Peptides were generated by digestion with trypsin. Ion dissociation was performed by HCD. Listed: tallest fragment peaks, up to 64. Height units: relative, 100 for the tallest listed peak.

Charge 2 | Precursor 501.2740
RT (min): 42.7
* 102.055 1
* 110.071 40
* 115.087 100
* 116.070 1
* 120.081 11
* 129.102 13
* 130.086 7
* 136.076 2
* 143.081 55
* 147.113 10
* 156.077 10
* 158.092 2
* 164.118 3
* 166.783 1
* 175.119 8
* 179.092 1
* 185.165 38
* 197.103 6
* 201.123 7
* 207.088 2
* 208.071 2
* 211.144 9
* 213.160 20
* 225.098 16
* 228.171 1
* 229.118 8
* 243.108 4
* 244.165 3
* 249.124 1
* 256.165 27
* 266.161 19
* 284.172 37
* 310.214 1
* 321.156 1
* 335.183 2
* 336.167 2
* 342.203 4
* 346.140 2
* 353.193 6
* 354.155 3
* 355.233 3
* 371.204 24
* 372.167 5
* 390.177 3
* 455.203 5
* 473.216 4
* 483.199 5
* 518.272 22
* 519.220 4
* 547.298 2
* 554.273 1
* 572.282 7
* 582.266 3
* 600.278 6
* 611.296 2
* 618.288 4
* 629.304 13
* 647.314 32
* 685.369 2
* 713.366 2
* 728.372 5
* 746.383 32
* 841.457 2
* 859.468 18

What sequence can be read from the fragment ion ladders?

The precursor ion (m/z 501.2740, charge 2+) has a neutral mass of 1000.533 Da.

y series (read from the C-terminus; start 19.018, water plus a proton):
y1 147.113: +128.095 = K
y2 284.172: +137.059 = H
y3 371.204: +87.032 = S
y4 518.272: +147.068 = F
y5 647.314: +129.042 = E
y6 746.383: +99.069 = V
y7 859.468: +113.085 = L/I
From: last y ion; to: whole peptide (MH+); difference: 142.07 = a gap consistent with A + A

The b series goes from the N-terminus, and its starting value is a proton (1.007):
b(n) 143.081: +142.074 = a gap consistent with A + A
b(n) 256.165: +113.084 = L/I
b(n) 355.233: +99.068 = V

That gives [142.074 Da]LVEFSHK; these steps do not settle the rest. Any L could be I.

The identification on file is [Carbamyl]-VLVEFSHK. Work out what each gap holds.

142.074 = [Carbamyl]-V (calculated 142.074)
Total: 1000.534 Da calculated, 1000.533 Da from the precursor.

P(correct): 0.99
Peak assignments: 115.087 (a1) | 143.081 (b1) | 110.071 (imm(H)) | 185.165 (internal LV-CO) | 284.172 (y2) | 746.383 (y6) | 647.314 (y5) | 256.165 (b2) | 371.204 (y3) | 518.272 (y4) | 213.160 (internal LV) | 266.161 (y2-H2O) | 859.468 (y7) | 225.098 (internal SH) | 129.102 (y1-H2O) | 629.304 (y5-H2O) | 120.081 (imm(F)) | 147.113 (y1) | 229.118 (internal VE) | 201.123 (internal VE-CO) | 130.086 (y1-NH3) | 353.193 (y3-H2O) | 197.103 (internal SH-CO) | 728.372 (y6-H2O) | 372.167 (internal FSH) | 342.203 (internal LVE) | 355.233 (b3) | 354.155 (internal FSH-H2O) | 841.457 (y7-H2O) | 207.088 (internal SH-H2O) | 228.171 (a2) | 102.055 (imm(E))